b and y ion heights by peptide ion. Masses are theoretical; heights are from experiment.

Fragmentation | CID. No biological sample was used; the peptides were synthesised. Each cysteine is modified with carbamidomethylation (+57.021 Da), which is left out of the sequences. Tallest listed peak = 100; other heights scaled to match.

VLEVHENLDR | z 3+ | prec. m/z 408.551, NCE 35
(175.119,6) (y1)
(202.119,1) (y3^2)
(213.160,17) (b2)
(259.140,1) (y4^2)
(290.146,2) (y2)
(323.661,1) (y5^2)
(342.202,2) (b3)
(354.190,1) (b6^2)
(392.191,6) (y6^2)
(403.230,1) (y3)
(441.725,11) (y7^2)
(467.753,1) (b8^2)
(506.246,100) (y8^2)
(517.273,2) (y4)
(525.267,3) (b9^2)
(562.788,40) (y9^2)
(578.330,1) (b5)
(646.315,2) (y5)
(783.374,1) (y6)
(821.415,1) (b7)
(882.443,1) (y7)
(934.499,1) (b8)

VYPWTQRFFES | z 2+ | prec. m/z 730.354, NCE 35
(235.092,2) (y2)
(263.139,1) (b2)
(360.192,1) (b3)
(382.161,1) (y3)
(407.198,1) (y6^2)
(466.243,1) (b7^2)
(529.229,1) (y4)
(539.777,1) (b8^2)
(550.762,1) (y8^2)
(599.288,100) (y9^2)
(613.311,2) (b9^2)
(647.319,1) (b5)
(677.833,15) (b10^2)
(680.820,3) (y10^2)
(685.330,2) (y5)
(775.377,1) (b6)
(813.389,1) (y6)
(914.437,4) (y7)
(931.478,2) (b7)
(1078.547,2) (b8)
(1100.516,1) (y8)
(1197.569,9) (y9)
(1225.615,3) (b9)
(1354.658,1) (b10)
(1360.632,1) (y10)

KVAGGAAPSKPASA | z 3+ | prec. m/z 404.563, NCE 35
(177.087,3) (y2)
(207.129,2) (b5^2)
(237.140,3) (y5^2)
(242.648,5) (b6^2)
(248.124,1) (y3)
(278.166,29) (b7^2)
(280.656,1) (y6^2)
(299.208,7) (b3)
(326.692,69) (b8^2)
(329.182,100) (y7^2)
(345.177,9) (y4)
(356.229,7) (b4)
(364.701,4) (y8^2)
(370.208,10) (b9^2)
(413.251,6) (b5)
(434.256,8) (b10^2)
(473.272,11) (y5)
(484.288,17) (b6)
(492.759,6) (y12^2)
(518.301,5) (b12^2)
(555.325,62) (b7)
(560.304,2) (y6)
(561.817,17) (b13^2)
(657.357,29) (y7)
(728.394,1) (y8)
(799.431,1) (y9)

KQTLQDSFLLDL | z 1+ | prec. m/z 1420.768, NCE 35
(471.293,5) (b4)
(473.297,3) (y4)
(599.351,24) (b5)
(620.365,2) (y5)
(707.397,4) (y6)
(714.378,100) (b6)
(801.410,21) (b7)
(822.424,3) (y7)
(948.479,47) (b8)
(950.483,16) (y8)
(1061.563,65) (b9)
(1063.567,26) (y9)
(1164.615,1) (y10)
(1174.647,99) (b10)
(1289.674,85) (b11)
(1292.673,11) (y11)

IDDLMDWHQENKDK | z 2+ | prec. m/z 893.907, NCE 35
(262.140,3) (y2)
(344.145,22) (b3)
(390.235,6) (y3)
(457.229,8) (b4)
(504.278,12) (y4)
(542.762,9) (y8^2)
(577.750,1) (b9^2)
(588.270,7) (b5)
(600.276,4) (y9^2)
(633.320,18) (y5)
(642.272,2) (b10^2)
(665.796,11) (y10^2)
(699.293,2) (b11^2)
(703.297,25) (b6)
(722.338,57) (y11^2)
(761.379,26) (y6)
(763.341,7) (b12^2)
(779.851,97) (y12^2)
(820.854,78) (b13^2)
(837.365,21) (y13^2)
(898.438,4) (y7)
(1026.435,28) (b8)
(1084.517,100) (y8)
(1154.494,17) (b9)
(1199.544,42) (y9)
(1283.536,23) (b10)
(1330.584,15) (y10)
(1397.579,12) (b11)
(1443.669,1) (y11)
(1525.674,12) (b12)
(1558.695,1) (y12)
(1640.701,3) (b13)
(1673.722,1) (y13)

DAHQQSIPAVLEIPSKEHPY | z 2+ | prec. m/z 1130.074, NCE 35
(324.130,3) (b3)
(416.193,4) (y3)
(452.189,16) (b4)
(524.265,1) (b10^2)
(545.235,5) (y4)
(580.247,43) (b5)
(645.328,1) (b12^2)
(656.351,1) (y11^2)
(667.279,18) (b6)
(673.330,4) (y5)
(740.396,2) (y13^2)
(750.396,2) (b14^2)
(760.362,3) (y6)
(780.363,58) (b7)
(840.454,4) (y15^2)
(857.415,100) (y7)
(877.416,4) (b8)
(904.483,2) (y16^2)
(922.481,7) (b17^2)
(948.453,11) (b9)
(968.512,14) (y17^2)
(970.499,25) (y8)
(1037.042,3) (y18^2)
(1047.522,26) (b10)
(1099.542,16) (y9)

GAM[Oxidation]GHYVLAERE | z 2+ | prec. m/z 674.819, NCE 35
(276.101,20) (b3)
(304.162,15) (y2)
(317.126,1) (b6^2)
(333.123,2) (b4)
(423.202,1) (b8^2)
(433.204,17) (y3)
(440.232,3) (y7^2)
(470.182,18) (b5)
(504.241,41) (y4)
(508.762,14) (y8^2)
(523.242,1) (b10^2)
(537.272,24) (y9^2)
(601.293,84) (b11^2)
(610.790,54) (y10^2)
(617.325,61) (y5)
(633.245,27) (b6)
(646.309,23) (y11^2)
(716.394,55) (y6)
(732.313,27) (b7)
(845.397,24) (b8)
(879.457,76) (y7)
(916.435,12) (b9)
(1016.516,14) (y8)
(1045.477,12) (b10)
(1073.537,100) (y9)
(1201.578,5) (b11)
(1220.573,1) (y10)

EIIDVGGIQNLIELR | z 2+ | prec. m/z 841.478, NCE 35
(243.134,1) (b2)
(288.203,6) (y2)
(356.218,1) (b3)
(417.246,21) (y3)
(443.261,1) (y7^2)
(471.245,7) (b4)
(528.314,2) (y9^2)
(530.330,17) (y4)
(556.825,2) (y10^2)
(570.313,17) (b5)
(606.359,3) (y11^2)
(627.335,6) (b6)
(643.414,5) (y5)
(663.872,3) (y12^2)
(684.356,6) (b7)
(720.414,24) (y13^2)
(757.457,18) (y6)
(797.440,19) (b8)
(885.515,38) (y7)
(925.499,7) (b9)
(998.599,8) (y8)
(1039.542,5) (b10)
(1055.621,28) (y9)
(1112.642,100) (y10)
(1152.626,15) (b11)
(1211.711,11) (y11)
(1265.710,16) (b12)
(1326.738,11) (y12)
(1394.753,7) (b13)
(1439.822,2) (y13)
(1507.837,7) (b14)
(1552.906,1) (y14)

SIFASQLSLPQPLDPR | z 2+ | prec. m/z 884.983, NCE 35
(272.172,14) (y2)
(348.192,1) (b3)
(387.199,5) (y3)
(419.229,1) (b4)
(500.283,1) (y4)
(506.261,1) (b5)
(568.327,1) (y10^2)
(597.336,28) (y5)
(632.356,1) (y11^2)
(634.320,1) (b6)
(675.872,1) (y12^2)
(711.391,1) (y13^2)
(725.394,3) (y6)
(747.404,11) (b7)
(784.925,6) (y14^2)
(822.447,100) (y7)
(834.436,6) (b8)
(841.467,1) (y15^2)
(935.531,12) (y8)
(947.520,21) (b9)
(1022.563,17) (y9)
(1044.572,1) (b10)
(1135.647,6) (y10)
(1172.631,13) (b11)
(1263.706,2) (y11)
(1269.684,1) (b12)
(1350.738,1) (y12)
(1382.768,14) (b13)
(1421.775,1) (y13)
(1497.795,18) (b14)
(1568.843,1) (y14)
(1594.848,1) (b15)

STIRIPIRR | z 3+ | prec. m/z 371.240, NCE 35
(166.114,1) (y2^2)
(175.119,100) (y1)
(189.087,31) (b2)
(222.656,6) (y3^2)
(229.640,11) (b4^2)
(271.182,52) (y4^2)
(286.182,22) (b5^2)
(327.724,41) (y5^2)
(331.220,25) (y2)
(334.708,23) (b6^2)
(391.250,3) (b7^2)
(405.775,16) (y6^2)
(444.304,15) (y3)
(458.272,32) (b4)
(462.317,83) (y7^2)
(469.301,79) (b8^2)
(512.841,31) (y8^2)
(541.357,19) (y4)
(571.356,33) (b5)
(654.441,3) (y5)
(668.409,1) (b6)
(781.493,10) (b7)

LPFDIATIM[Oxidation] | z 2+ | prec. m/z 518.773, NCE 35
(166.053,60) (y1)
(211.144,2) (b2)
(279.137,31) (y2)
(358.213,4) (b3)
(380.185,36) (y3)
(451.222,55) (y4)
(473.239,21) (b4)
(564.306,4) (y5)
(586.324,68) (b5)
(657.361,59) (b6)
(679.333,1) (y6)
(758.408,31) (b7)
(826.401,2) (y7)
(871.492,100) (b8)

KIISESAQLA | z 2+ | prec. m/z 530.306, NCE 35
(203.139,11) (y2)
(242.186,2) (b2)
(286.176,1) (b5^2)
(331.198,3) (y3)
(355.270,16) (b3)
(365.211,1) (b7^2)
(402.235,2) (y4)
(429.240,10) (b8^2)
(442.302,3) (b4)
(485.782,100) (b9^2)
(489.267,10) (y5)
(571.345,13) (b5)
(618.309,2) (y6)
(658.377,3) (b6)
(705.341,16) (y7)
(729.414,6) (b7)
(818.425,3) (y8)
(857.473,45) (b8)
(931.509,1) (y9)
(970.557,1) (b9)